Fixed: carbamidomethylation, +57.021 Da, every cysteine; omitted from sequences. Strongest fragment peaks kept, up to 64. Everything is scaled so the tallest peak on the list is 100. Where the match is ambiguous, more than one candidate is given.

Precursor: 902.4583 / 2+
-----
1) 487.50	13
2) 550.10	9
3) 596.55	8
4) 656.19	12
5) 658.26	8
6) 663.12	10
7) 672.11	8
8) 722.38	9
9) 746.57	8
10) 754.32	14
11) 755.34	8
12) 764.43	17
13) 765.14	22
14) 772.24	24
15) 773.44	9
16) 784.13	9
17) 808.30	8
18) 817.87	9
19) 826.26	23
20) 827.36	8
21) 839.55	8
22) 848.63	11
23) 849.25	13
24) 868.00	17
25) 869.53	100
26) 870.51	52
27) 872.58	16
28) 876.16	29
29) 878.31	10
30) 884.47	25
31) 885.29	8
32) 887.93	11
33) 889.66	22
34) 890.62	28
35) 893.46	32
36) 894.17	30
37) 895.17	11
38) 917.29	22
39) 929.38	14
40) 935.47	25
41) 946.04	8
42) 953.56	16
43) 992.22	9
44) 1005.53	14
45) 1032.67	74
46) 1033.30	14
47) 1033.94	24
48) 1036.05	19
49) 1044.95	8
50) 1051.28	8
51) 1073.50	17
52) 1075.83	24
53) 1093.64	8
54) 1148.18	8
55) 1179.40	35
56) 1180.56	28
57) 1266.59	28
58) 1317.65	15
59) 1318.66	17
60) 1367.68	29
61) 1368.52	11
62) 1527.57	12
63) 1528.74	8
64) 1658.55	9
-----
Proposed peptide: YICTSFYPWVNILK
Probability: 99%
Modifications: only the fixed ones
Molecular formula: C88H126N18O21S
Calculated monoisotopic mass: 1802.9066 Da
Precursor error: -2.5 ppm
Matched intensity: 46%
Backbone bonds with an ion: 7 of 13
Source protein: Tyrosine-protein phosphatase non-receptor type 3 (PTPN3, P26045)
Protein positions: 247-260
Protein's organism: Homo sapiens
Precursor neutral mass: 1802.902 Da
Order taken from the database: Y1-I2, P8-V10, N11-K14
Peak labels:
487.50 → y4
869.53 → y7
1032.67 → y8
1179.40 → y9
1266.59 → y10
1367.68 → y11
764.43 → y12(2+)
772.24 → b6
935.47 → b7
1317.65 → b10
917.29 → b7-H2O
754.32 → b6-H2O or y6-H2O
1527.57 → y12 or b12-NH3
893.46 → p-H2O(2+)
870.51 → y7+i
1180.56 → y9+i
1368.52 → y11+i

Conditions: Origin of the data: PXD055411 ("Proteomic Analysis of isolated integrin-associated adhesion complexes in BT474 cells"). Sample: Homo sapiens. Isolated adhesion complexes digested to peptides; nanoACQUITY UPLC with 0.1% formic acid/acetonitrile gradient, LTQ-Orbitrap XL, Orbitrap MS at 30,000 resolution, top-12 ion trap MS/MS, dynamic exclusion. Low-resolution MS/MS; allow 0.5 m/z on fragment masses.